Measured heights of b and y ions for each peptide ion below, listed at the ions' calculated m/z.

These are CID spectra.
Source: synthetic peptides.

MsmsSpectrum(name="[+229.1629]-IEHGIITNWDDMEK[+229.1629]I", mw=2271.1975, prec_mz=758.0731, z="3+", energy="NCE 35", m_z=[305.182,333.692,343.254,390.234,432.739,446.776,472.297,489.360,490.252,497.300,554.322,583.292,609.356,618.402,640.313,647.361,666.377,690.837,704.875,747.379,749.443,762.388,779.461,827.908,864.470,892.545,979.497,993.593,1107.636,1165.576,1279.619,1380.667], y=[0.150,0.300,0.100,0.450,0.100,0.300,0.200,0.500,0.100,0.100,0.550,0.150,0.300,0.600,0.050,0.750,0.250,0.100,0.550,0.050,0.300,0.350,0.350,0.400,0.500,1.000,0.700,0.100,0.100,0.250,0.150,0.100], ann=["b3^2","b4^2","b1","b5^2","y5^2","b6^2","b2","y2","y6^2","b7^2","b8^2","y7^2","b3","y3","y8^2","b9^2","b4","y9^2","b10^2","y10^2","y4","b11^2","b5","b12^2","y5","b6","y6","b7","b8","y7","y8","y9"])

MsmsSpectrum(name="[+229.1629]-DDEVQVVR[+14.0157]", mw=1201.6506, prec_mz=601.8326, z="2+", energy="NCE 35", m_z=[189.135,288.203,345.197,387.271,460.224,515.330,589.267,614.398,688.335,743.441,816.394,858.468,915.462,1014.531], y=[0.250,0.040,0.250,0.060,0.970,0.100,0.500,0.410,0.370,0.970,0.820,0.480,1.000,0.940], ann=["y1","y2","b1","y3","b2","y4","b3","y5","b4","y6","b5","y7","b6","b7"])

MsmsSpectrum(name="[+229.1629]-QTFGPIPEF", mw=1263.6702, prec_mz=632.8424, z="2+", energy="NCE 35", m_z=[392.182,459.276,602.318,606.345,659.340,663.366,806.408,873.503,907.456], y=[0.720,0.020,0.060,0.050,0.040,0.020,0.010,1.000,0.010], ann=["y3","b2","y5","b3","y6","b4","y7","b6","y8"])

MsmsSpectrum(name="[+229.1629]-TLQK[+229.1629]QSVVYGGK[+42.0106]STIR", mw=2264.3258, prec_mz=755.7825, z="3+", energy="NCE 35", m_z=[288.203,331.218,389.251,444.302,462.251,465.313,476.283,529.342,572.361,604.835,622.392,646.388,671.927,703.410,760.431,781.969,810.480,847.494,895.532,911.523,923.495,929.618,939.048,968.065,989.572,1022.563,1046.114,1057.677,1121.631,1144.709,1208.663,1243.777,1336.722,1342.846], y=[0.020,0.070,0.020,0.060,0.010,0.130,0.040,0.300,0.600,0.010,0.620,0.040,1.000,0.100,0.170,0.140,0.070,0.190,0.220,0.180,0.560,0.060,0.110,0.330,0.080,0.460,0.210,0.100,0.120,0.010,0.140,0.020,0.070,0.030], ann=["y2","b1","y3","b2","y8^2","b4^2","y4","b5^2","b3","y11^2","b7^2","y5","b8^2","y6","y7","b10^2","b11^2","y13^2","b12^2","y14^2","y8","b4","b13^2","y15^2","b14^2","y9","b15^2","b5","y10","b6","y11","b7","y12","b8"])

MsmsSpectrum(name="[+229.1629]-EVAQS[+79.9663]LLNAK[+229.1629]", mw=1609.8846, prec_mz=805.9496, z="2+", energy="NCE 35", m_z=[359.213,376.276,394.266,447.313,458.281,477.765,529.318,561.356,577.313,626.847,657.377,674.440,787.524,824.375,937.459,954.522,1050.543,1153.618,1164.586,1235.623,1252.686], y=[0.390,0.500,0.020,0.380,0.460,0.010,0.360,0.640,0.040,0.050,0.580,0.510,1.000,0.010,0.070,0.180,0.280,0.290,0.210,0.250,0.180], ann=["b1","y1","y5^2","y2","b2","y6^2","b3","y3","y8^2","y9^2","b4","y4","y5","b5","b6","y6","b7","y8","b8","b9","y9"])

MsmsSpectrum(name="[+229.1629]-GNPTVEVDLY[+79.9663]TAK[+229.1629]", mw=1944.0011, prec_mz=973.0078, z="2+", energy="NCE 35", m_z=[287.192,376.276,401.235,447.313,498.287,548.361,599.335,673.844,698.403,791.390,827.446,829.916,904.474,926.514,1019.501,1041.541,1118.570,1154.625,1247.612,1346.681,1397.655,1447.728,1498.703,1544.781,1569.740], y=[0.020,0.190,0.200,0.050,0.020,0.080,0.160,0.010,0.210,0.080,1.000,0.020,0.380,0.240,0.200,0.410,0.160,0.080,0.070,0.050,0.030,0.040,0.030,0.130,0.060], ann=["b1","y1","b2","y2","b3","y3","b4","y9^2","b5","y4","b6","y12^2","y5","b7","y6","b8","y7","b9","y8","y9","b10","y10","b11","y11","b12"])

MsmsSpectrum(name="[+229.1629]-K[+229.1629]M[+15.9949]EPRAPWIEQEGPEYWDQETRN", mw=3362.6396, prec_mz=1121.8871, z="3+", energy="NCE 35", m_z=[587.428,647.311,856.982,863.506,921.011,948.417,985.532,1014.043,1062.569,1088.982,1208.622,1251.078,1337.576,1359.175,1394.597,1487.726,1651.698], y=[0.133,0.333,0.267,0.400,0.067,0.133,0.467,0.133,0.400,0.267,0.067,1.000,0.067,0.467,0.267,0.200,0.067], ann=["b1","y5","b10^2","b3","b11^2","y7","b12^2","b13^2","b14^2","y17^2","b16^2","y20^2","y10","b18^2","y11","b20^2","y13"])

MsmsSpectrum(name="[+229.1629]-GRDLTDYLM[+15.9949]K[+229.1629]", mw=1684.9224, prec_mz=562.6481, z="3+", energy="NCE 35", m_z=[279.664,376.276,444.243,523.311,525.775,582.317,799.459], y=[0.100,0.100,1.000,0.100,0.100,0.150,0.300], ann=["b3^2","y1","b6^2","y2","b7^2","b8^2","y4"])

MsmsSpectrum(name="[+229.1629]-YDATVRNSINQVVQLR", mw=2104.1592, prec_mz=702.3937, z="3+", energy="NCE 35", m_z=[288.203,393.234,416.262,428.754,468.261,508.260,515.330,525.282,528.812,568.799,579.298,585.833,614.398,625.341,663.884,680.345,682.362,713.418,742.457,746.391,763.942,779.414,795.925,799.460,845.460,856.500,909.489,935.515,966.031,969.584,1056.616,1170.659,1249.674], y=[0.020,0.060,0.040,0.020,0.060,0.410,0.090,0.060,0.010,0.040,0.060,0.040,0.090,0.100,0.040,0.190,0.160,0.030,0.080,0.380,0.030,0.120,0.360,1.000,0.260,0.250,0.310,0.010,0.130,0.080,0.070,0.080,0.020], ann=["y2","b1","y3","y7^2","b6^2","b2","y4","b7^2","y9^2","b8^2","b3","y10^2","y5","b9^2","y11^2","b4","b10^2","y12^2","y6","b11^2","y13^2","b5","b12^2","y14^2","b13^2","y7","b14^2","b6","b15^2","y8","y9","y10","b9"])